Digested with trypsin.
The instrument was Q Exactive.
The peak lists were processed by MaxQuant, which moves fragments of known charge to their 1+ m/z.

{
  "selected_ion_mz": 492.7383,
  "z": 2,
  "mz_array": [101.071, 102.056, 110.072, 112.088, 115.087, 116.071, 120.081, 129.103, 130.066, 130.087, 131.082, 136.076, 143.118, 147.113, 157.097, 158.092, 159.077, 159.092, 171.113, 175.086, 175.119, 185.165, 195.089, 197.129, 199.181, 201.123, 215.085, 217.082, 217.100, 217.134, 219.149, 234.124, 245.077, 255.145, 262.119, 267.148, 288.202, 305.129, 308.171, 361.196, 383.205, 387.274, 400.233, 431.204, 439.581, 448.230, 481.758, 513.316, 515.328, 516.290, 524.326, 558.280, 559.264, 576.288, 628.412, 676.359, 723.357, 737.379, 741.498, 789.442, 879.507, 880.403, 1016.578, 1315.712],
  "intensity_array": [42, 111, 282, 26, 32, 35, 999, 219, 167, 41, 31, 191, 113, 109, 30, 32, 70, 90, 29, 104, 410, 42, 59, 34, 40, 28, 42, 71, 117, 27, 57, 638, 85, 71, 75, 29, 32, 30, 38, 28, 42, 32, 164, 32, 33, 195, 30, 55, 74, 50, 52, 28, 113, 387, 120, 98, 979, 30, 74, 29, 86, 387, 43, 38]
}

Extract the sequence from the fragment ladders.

Precursor m/z = 492.7383, charge = 2+, neutral mass = 983.462 Da.

The y-ion series, read from the C-terminus, with a start of 19.018 (water plus a proton):
y1 175.119: +156.101 = R
y2 361.196: +186.077 = W
y3 448.230: +87.034 = S
y4 576.288: +128.058 = Q
y5 723.357: +147.069 = F
Between the last y ion and the whole peptide (MH+): 261.11 = a gap, perhaps F + N

What the steps support is {261.11}FQSWR; they leave the rest open.

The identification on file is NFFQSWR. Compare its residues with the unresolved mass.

The gap of 261.11 is NF, calculated 261.111.
Total: 983.461 Da calculated, 983.462 Da from the precursor.

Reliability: confident, 99%
Annotation: 120.08 immonium F, 723.36 y5, 234.12 a2, 175.12 y1, 576.29 y4, 448.23 y3, 559.26 y4-NH3, 159.09 immonium W, 262.12 b2, 101.07 immonium Q, 431.20 y3-NH3, 158.09 y1-NH3, 361.20 y2, 558.28 y4-H2O, 112.09 immonium R-NH3